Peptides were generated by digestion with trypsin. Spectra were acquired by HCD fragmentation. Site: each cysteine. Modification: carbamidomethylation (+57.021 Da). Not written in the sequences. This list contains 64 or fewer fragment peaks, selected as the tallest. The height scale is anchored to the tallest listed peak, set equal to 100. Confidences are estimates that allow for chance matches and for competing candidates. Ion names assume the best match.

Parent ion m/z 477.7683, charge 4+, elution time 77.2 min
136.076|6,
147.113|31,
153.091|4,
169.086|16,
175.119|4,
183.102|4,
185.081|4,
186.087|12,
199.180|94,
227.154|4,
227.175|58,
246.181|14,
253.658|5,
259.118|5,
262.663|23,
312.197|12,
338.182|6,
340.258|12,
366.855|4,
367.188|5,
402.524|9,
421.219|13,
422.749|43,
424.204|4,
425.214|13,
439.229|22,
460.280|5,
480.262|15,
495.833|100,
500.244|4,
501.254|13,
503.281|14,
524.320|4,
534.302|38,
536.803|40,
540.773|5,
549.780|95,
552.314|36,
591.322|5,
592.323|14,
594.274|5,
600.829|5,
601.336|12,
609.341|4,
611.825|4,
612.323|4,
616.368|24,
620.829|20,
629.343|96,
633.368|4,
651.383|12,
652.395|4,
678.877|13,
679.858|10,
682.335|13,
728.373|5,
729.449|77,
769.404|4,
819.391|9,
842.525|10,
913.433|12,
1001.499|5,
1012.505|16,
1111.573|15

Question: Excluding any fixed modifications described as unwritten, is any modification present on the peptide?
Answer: No, none to report.

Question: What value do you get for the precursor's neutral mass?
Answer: 1907.044 Da, from (m/z − 1.00728) × 4.

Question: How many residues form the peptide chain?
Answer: Number of residues: 17.

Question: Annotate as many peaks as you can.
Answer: y1 at 147.113, y2 at 246.181, b3 at 338.182, b4-H2O at 421.219, y7^2+ at 422.749, b4 at 439.229, y4 at 460.280, y8^2+ at 480.262, int(DLRD) at 500.244, a5 at 524.320, b5-H2O at 534.302, y9^2+ at 536.803, b5 at 552.314, y10-NH3^2+ at 592.323, y10^2+ at 600.829, y11-NH3^2+ at 620.829, y11^2+ at 629.343, b6-H2O at 633.368, b6 at 651.383, y12^2+ at 678.877

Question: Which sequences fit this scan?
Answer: SLHTLVGQLDLRDDVVK 0.99

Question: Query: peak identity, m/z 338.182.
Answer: The peak at m/z 338.182 is the ion b3, which here means the first 3 residues (SLH), charge 1+.

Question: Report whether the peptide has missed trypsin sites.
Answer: The enzyme failed to cut after R12, giving a count of 1.

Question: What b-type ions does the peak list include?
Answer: b3, b4, b5 and b6.

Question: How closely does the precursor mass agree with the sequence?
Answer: With a calculated m/z of 477.7692, the error comes to -1.8 ppm.